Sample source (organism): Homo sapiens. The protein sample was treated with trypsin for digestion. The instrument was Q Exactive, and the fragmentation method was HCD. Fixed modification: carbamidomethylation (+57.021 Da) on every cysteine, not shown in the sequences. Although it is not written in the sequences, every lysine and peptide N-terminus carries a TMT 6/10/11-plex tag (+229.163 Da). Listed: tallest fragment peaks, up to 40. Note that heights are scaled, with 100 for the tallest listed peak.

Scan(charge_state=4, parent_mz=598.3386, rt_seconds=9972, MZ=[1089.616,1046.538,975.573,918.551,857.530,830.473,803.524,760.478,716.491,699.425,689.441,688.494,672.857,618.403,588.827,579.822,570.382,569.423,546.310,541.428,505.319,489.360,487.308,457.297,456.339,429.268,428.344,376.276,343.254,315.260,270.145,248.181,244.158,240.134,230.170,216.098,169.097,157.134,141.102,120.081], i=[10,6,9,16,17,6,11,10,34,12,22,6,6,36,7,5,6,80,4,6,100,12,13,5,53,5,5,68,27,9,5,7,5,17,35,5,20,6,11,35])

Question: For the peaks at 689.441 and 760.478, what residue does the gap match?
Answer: A residue mass of 71.037, that of alanine (A), matches the observed gap of 71.037.

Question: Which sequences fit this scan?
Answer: LLLFSDGNSQGATPAAIEK
Reliability: 99%

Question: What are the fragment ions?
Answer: 120.08 (Imm-F); 141.10 (int PA-CO); 169.10 (int PA); 216.10 (int SQ); 230.17 (cleaved tag); 240.13 (int PAA); 244.16 (y2-H2O++); 270.15 (int ATP); 315.26 (a1); 343.25 (b1); 376.28 (y1); 428.34 (a2); 429.27 (y6++); 456.34 (b2); 487.31 (y2-H2O); 505.32 (y2); 541.43 (a3); 569.42 (b3); 618.40 (y3); 688.49 (a4); 689.44 (y4); 716.49 (b4); 760.48 (y5); 803.52 (b5); 857.53 (y6); 918.55 (b6); 975.57 (b7); 1089.62 (b8)

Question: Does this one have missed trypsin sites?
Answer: It has none.